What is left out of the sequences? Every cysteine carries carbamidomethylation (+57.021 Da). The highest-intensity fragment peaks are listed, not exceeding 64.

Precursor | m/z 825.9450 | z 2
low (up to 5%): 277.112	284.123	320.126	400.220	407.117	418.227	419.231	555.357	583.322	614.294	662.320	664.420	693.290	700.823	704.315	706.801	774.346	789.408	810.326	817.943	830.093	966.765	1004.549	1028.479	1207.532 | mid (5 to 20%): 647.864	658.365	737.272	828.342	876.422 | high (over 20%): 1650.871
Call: GPEPRPVTLGQTVGDK - 60%
Identified fragments:
284.123: b3
400.220: y4-H2O
418.227: y4
658.365: b13-NH3++
1004.549: b10
1650.871: parent

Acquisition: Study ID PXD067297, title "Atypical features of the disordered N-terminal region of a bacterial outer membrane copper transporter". The sample analysed here came from Caulobacter vibrioides NA1000. Experimental condition: strain: NA1000; medium: PYE. Digested with trypsin. Instrument: timsTOF Pro.